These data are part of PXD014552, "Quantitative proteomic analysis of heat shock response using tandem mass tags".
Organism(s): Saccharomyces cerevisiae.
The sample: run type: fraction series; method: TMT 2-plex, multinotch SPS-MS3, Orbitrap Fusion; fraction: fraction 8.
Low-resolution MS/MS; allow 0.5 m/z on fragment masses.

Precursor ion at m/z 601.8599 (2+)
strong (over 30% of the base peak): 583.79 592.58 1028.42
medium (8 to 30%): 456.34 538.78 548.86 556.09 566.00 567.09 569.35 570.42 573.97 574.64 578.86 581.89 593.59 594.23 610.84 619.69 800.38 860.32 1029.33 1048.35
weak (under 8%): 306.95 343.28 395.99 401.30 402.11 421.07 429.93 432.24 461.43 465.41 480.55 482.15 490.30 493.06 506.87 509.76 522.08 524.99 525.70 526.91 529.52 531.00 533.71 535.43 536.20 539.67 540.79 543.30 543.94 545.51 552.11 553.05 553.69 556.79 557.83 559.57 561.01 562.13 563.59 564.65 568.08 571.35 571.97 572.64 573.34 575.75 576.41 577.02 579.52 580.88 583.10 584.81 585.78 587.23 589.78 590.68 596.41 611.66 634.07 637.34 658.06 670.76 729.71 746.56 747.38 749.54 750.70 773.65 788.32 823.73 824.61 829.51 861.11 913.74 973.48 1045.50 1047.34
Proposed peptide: [TMT6plex]-LLLC[Carbamidomethyl]ALDR
Posterior probability: 99%
PTMs: a TMT 6/10/11-plex tag on the N-terminus and carbamidomethylation on C4
Elemental formula: C50[13C]4H96N13[15N]O14S
Precursor error: -0.3 ppm
Matched intensity: 25%
Bond coverage: 5 of 7
Source protein: DNA-directed RNA polymerase II subunit RPB2 (RPB2, P08518)
Protein positions: 385-392
Measured neutral mass: 1201.705 Da
Order not shown by the fragments: C4-A5, L6-D7
Explained peaks: 343.28 is b1+ | 456.34 is b2+ | 569.35 is b3+ | 592.58 is prec-H2O++ | 747.38 is y6+ | 800.38 is b5+ | 860.32 is y7+ | 1028.42 is b7+ | 1029.33 is b7+ M+1